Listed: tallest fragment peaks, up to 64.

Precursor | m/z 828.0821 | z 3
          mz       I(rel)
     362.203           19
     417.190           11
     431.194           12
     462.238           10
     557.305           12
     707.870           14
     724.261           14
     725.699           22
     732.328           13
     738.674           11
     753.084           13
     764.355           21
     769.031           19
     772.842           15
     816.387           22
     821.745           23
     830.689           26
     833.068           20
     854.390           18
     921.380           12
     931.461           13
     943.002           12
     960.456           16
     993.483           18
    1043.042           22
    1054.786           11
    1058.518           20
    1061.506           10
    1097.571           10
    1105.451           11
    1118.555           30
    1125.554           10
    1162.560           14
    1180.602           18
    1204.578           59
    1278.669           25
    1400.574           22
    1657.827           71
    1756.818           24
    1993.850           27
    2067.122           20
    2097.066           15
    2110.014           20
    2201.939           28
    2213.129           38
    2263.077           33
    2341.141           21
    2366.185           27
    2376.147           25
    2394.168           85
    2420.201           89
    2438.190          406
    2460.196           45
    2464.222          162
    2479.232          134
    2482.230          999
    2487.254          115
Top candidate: VFQSLPHENKPLTLSNYQTNK with an aluminium ion in place of three protons (+23.958 Da) (unlocalised) (confidence 40%)
Peak identities:
m/z 2482.230: precursor
m/z 1204.578: b(10)
m/z 1118.555: y(19)²⁺
m/z 1278.669: y(11)
m/z 362.203: y(3)
m/z 854.390: y(7)
m/z 707.870: b(12)²⁺
m/z 557.305: b(5)-H2O
m/z 462.238: b(4)

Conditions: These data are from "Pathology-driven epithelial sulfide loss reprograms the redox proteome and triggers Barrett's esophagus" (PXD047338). Organism(s): Homo sapiens. Sample conditions: material: esophageal biopsy. The proteins were cleaved with trypsin. Spectrometer: timsTOF Pro 2.